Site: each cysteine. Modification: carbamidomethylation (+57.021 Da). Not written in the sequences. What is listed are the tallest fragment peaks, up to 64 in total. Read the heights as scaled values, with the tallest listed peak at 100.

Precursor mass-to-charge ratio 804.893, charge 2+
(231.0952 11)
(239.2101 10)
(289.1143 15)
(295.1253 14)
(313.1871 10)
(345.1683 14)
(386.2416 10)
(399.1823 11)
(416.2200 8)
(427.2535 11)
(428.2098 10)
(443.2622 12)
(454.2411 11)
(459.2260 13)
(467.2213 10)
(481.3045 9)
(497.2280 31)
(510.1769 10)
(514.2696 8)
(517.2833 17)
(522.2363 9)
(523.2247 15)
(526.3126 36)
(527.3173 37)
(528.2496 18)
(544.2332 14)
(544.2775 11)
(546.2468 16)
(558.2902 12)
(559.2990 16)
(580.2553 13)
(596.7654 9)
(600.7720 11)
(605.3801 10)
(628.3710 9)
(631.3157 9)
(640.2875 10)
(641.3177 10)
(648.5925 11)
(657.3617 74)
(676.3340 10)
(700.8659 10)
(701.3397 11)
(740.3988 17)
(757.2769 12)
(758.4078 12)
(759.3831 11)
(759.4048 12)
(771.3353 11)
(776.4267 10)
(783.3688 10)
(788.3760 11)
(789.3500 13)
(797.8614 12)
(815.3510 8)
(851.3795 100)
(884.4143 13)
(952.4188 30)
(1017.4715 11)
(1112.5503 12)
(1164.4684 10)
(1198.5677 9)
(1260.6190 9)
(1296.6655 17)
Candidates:
1. VVDVLMTPAGETTFE 0.80
2. none of these 0.20
Neutral mass: 1607.771 Da
Fragment ions:
(231.0952 11) [?]
(239.2101 10) [?]
(289.1143 15) [?]
(295.1253 14) [y2]
(313.1871 10) [?]
(345.1683 14) [?]
(386.2416 10) [?]
(399.1823 11) [?]
(416.2200 8) [?]
(427.2535 11) [internal VDVL]
(428.2098 10) [?]
(443.2622 12) [?]
(454.2411 11) [?]
(459.2260 13) [internal DVLM]
(467.2213 10) [?]
(481.3045 9) [?]
(497.2280 31) [y4]
(510.1769 10) [?]
(514.2696 8) [?]
(517.2833 17) [?]
(522.2363 9) [?]
(523.2247 15) [?]
(526.3126 36) [b5]
(527.3173 37) [?]
(528.2496 18) [?]
(544.2332 14) [?]
(544.2775 11) [?]
(546.2468 16) [?]
(558.2902 12) [?]
(559.2990 16) [?]
(580.2553 13) [?]
(596.7654 9) [?]
(600.7720 11) [?]
(605.3801 10) [?]
(628.3710 9) [?]
(631.3157 9) [?]
(640.2875 10) [?]
(641.3177 10) [?]
(648.5925 11) [?]
(657.3617 74) [b6]
(676.3340 10) [?]
(700.8659 10) [?]
(701.3397 11) [?]
(740.3988 17) [b7-18]
(757.2769 12) [?]
(758.4078 12) [b7]
(759.3831 11) [?]
(759.4048 12) [?]
(771.3353 11) [?]
(776.4267 10) [?]
(783.3688 10) [?]
(788.3760 11) [?]
(789.3500 13) [?]
(797.8614 12) [?]
(815.3510 8) [?]
(851.3795 100) [y8]
(884.4143 13) [?]
(952.4188 30) [y9]
(1017.4715 11) [?]
(1112.5503 12) [b11]
(1164.4684 10) [?]
(1198.5677 9) [?]
(1260.6190 9) [?]
(1296.6655 17) [b13-18]

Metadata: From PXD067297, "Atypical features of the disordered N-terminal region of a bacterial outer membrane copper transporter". Organism of origin: Caulobacter vibrioides NA1000. Recorded for this sample: strain: NA1000; medium: PYE. Proteins were cut into peptides with trypsin. Data acquired on timsTOF Pro.